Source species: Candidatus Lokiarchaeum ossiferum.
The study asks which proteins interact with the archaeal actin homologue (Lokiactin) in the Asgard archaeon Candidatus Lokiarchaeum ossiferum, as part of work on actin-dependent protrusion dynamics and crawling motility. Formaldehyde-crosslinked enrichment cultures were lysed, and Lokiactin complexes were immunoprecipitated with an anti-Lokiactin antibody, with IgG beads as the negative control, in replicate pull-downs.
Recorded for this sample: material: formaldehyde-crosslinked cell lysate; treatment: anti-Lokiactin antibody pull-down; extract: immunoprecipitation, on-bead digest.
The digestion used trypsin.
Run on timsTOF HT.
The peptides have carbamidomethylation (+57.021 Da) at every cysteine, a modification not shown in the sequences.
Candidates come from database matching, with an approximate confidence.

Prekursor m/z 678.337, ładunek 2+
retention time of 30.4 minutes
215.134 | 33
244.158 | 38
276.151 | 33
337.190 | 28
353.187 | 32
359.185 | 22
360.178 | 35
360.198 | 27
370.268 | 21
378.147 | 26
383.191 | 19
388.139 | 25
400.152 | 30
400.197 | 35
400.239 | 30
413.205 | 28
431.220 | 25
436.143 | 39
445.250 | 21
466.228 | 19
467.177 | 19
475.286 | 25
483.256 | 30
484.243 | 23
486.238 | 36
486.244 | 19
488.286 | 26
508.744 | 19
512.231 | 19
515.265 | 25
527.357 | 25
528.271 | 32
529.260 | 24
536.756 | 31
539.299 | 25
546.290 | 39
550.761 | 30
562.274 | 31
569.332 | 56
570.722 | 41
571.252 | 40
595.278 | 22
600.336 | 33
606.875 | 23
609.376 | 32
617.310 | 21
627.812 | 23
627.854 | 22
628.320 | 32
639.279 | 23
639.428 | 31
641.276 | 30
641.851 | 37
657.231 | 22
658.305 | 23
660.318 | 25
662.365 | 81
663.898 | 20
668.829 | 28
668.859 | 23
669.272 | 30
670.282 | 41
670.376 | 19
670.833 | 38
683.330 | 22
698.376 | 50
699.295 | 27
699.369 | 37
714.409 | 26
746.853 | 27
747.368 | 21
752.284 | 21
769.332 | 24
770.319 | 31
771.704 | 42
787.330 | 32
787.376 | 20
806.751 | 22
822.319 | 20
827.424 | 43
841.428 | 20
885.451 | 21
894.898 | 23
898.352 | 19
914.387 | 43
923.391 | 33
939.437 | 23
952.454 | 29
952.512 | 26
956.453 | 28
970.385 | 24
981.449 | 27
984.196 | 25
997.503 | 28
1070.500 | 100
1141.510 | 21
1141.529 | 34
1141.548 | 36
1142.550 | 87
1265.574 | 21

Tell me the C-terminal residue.
Lysine, K.

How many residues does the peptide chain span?
12 amino acid residues.

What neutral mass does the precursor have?
M = (m/z − 1.00728) × 2 = 1354.659 Da.

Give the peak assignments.
569.332 -> y5+, 698.376 -> y6+ +E, 827.424 -> y7+ +E, 956.453 -> y8+ +E, 1070.500 -> y9+ +N, 1141.529 -> y10+ +A, 627.812 -> y11++ +L, 529.260 -> b5+, 658.305 -> b6+ +E, 997.503 -> b9+ +EPL, 939.437 -> y8-NH3+, 562.274 -> y10-H2O++, 383.191 -> b4-NH3+, 512.231 -> b5-NH3+, 641.276 -> b6-NH3+, 769.332 -> b7-H2O+, 770.319 -> b7-NH3+

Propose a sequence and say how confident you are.
TLANEEEPLDPK
Assignment confidence: 99%

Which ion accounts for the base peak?
The signal at m/z 1070.500 is annotated y9+: the last 9 residues (NEEEPLDPK), charge 1+.

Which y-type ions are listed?
y5, y6, y7, y8, y9, y10 and y11.

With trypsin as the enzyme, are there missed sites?
There are none.